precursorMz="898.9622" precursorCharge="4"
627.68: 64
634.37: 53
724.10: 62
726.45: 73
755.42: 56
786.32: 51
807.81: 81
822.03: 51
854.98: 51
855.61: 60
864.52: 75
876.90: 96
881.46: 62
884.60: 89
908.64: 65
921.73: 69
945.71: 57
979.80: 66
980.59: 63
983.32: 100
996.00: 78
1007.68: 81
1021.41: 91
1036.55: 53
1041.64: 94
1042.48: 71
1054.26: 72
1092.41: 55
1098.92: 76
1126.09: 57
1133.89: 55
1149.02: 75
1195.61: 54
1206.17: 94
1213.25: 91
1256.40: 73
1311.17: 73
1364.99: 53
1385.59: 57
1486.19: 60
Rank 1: SASEVDAIVEEALAQDVPTIVDVYVDPNAAPLPGK
Match confidence: 0.60
Precursor neutral mass: 3591.820 Da
Fragment annotation: y9 = 864.52; y19^2+ = 983.32; b14 = 1385.59

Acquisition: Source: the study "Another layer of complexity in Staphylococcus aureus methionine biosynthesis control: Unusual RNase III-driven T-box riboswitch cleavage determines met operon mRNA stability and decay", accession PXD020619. Taxon: Staphylococcus aureus subsp. aureus str. Newman. Conditions of this sample: strain: Newman; material: cells; medium: chemically defined medium without methionine; treatment: methionine addition after methionine deprivation; dose: 10 mM methionine. The sample was digested using trypsin. Low-resolution MS/MS; allow 0.5 m/z on fragment masses.